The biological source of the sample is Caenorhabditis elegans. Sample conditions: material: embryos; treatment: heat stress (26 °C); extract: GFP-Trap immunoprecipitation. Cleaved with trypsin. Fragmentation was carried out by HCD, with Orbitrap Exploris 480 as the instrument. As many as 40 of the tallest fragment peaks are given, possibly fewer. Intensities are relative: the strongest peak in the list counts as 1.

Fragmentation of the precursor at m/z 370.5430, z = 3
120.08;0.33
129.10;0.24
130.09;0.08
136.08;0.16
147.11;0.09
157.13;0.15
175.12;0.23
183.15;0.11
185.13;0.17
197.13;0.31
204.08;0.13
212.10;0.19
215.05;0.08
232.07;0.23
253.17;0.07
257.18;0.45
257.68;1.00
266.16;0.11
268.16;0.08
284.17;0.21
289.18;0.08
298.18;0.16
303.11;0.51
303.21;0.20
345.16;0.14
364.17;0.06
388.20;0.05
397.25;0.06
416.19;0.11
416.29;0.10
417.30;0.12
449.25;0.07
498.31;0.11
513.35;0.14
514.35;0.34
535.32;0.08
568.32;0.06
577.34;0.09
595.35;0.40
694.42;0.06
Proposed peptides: {"AC[Carbamidomethyl]ALVPTIHK": "high"}
Molecular formula: C49H84N14O13S | Mass error: +0.8 ppm | Observed mass: 1108.607 Da | Order not shown by the fragments: A1-C2
Ions assigned:
ion	m/z
b3	303.11
y5	595.35
y1-H2O	129.10
b2	232.07
y2	284.17
y5 2+	298.18
internal-C[Carbamidomethyl]AL	345.16
a2	204.08
y4	498.31
b4	416.19
y2-H2O	266.16
y1	147.11
y5-H2O	577.34
y5-H2O 2+	289.18
y1-NH3	130.09
internal-PTIH	449.25
y3	397.25
y6	694.42
a4	388.20